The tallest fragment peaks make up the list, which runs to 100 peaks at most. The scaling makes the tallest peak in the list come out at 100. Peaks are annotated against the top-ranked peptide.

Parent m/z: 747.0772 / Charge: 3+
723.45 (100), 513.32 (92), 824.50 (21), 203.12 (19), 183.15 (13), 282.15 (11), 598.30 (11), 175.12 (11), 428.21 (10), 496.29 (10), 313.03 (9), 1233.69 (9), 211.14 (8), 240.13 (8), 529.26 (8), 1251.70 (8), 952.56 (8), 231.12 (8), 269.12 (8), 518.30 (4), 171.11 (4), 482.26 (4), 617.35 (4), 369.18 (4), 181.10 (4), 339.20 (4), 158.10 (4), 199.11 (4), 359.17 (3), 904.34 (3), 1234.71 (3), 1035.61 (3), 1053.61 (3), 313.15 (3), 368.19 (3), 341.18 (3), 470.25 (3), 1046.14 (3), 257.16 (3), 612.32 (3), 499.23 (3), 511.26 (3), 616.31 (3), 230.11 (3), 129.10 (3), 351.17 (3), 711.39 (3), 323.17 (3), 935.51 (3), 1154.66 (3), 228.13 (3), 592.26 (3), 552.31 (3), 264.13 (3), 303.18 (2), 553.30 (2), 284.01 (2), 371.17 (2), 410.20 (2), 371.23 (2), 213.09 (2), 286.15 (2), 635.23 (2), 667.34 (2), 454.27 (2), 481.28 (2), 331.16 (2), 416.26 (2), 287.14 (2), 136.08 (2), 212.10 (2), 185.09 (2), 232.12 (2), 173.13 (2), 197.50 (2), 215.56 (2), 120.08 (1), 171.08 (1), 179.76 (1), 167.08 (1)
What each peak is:
ion	m/z
y6	723.45
y4	513.32
y7	824.50
a2	203.12
int PI-CO	183.15
b6-H2O	598.30
y1	175.12
int PTTQ	428.21
y4-NH3	496.29
y11-H2O	1233.69
int PI	211.14
int PTTQT	529.26
y11	1251.70
y8	952.56
b2	231.12
y9-H2O²⁺	518.30
int TP-CO	171.11
y11-H2O²⁺	617.35
int TP-H2O	181.10
int PLQ	339.20
int TP	199.11
b3	359.17
y9-H2O	1035.61
y9	1053.61
y4²⁺	257.16
b5-H2O	499.23
b6	616.31
int TQ	230.11
b7-H2O	711.39
y10	1154.66
int VQ	228.13
y2	303.18
y2-NH3	286.15
y3	416.26
int TQ-H2O	212.10
Proposed peptides:
1. MVQGTVIASTPTTQTPIPLQR: 99%
Theoretical neutral mass: 2238.2042 Da
Mass error: +2.5 ppm
Cleavages seen: 13 of 20
Protein match: Mannose-6-phosphate isomerase (MPI, P34949)
Neutral mass: 2238.210 Da
Order taken from the database: M1-V2, G4-V6, I7-T10, P16-I17

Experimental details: The sample comes from Homo sapiens. Fragmentation: HCD.